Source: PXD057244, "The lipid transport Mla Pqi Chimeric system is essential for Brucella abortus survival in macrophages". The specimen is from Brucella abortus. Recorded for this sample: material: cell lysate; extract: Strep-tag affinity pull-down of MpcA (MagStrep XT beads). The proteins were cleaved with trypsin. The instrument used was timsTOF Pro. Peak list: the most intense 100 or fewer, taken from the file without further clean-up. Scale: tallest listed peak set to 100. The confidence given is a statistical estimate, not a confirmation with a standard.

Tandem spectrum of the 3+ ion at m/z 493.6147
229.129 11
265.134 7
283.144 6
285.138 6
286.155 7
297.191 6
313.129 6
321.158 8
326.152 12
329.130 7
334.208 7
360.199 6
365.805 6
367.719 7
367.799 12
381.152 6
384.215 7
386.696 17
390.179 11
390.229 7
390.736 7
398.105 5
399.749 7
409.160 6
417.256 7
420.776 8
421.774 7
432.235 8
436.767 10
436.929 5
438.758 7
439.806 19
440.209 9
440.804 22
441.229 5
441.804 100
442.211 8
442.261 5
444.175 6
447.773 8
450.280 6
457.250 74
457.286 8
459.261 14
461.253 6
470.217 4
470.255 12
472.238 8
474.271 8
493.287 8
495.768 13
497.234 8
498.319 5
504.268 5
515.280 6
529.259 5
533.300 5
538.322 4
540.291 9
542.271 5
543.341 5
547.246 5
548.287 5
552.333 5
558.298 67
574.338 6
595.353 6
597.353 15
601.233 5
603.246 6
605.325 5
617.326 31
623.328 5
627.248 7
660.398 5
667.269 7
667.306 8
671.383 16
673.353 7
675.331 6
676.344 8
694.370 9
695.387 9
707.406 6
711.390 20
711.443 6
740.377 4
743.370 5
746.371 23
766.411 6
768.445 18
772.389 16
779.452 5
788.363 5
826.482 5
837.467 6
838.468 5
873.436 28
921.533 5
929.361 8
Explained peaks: [(229.13, "y4 2+"), (286.16, "y2-NH3"), (360.20, "y3"), (450.28, "b4"), (457.25, "y4"), (515.28, "y9 2+"), (540.29, "y5-H2O"), (558.30, "y5"), (597.35, "b5"), (671.38, "y6"), (694.37, "b6-NH3"), (695.39, "y12-H2O 2+"), (711.39, "b6"), (768.45, "y7"), (921.53, "b8")]
Matches:
1. ALKHFNPITPGQR (0.99)
Molecular formula: C67H107N21O17
Error: +4.7 ppm
Matched intensity: 26%
Bonds covered: 7 of 12
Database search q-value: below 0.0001
Species: Brucella abortus
Neutral mass: 1477.822 Da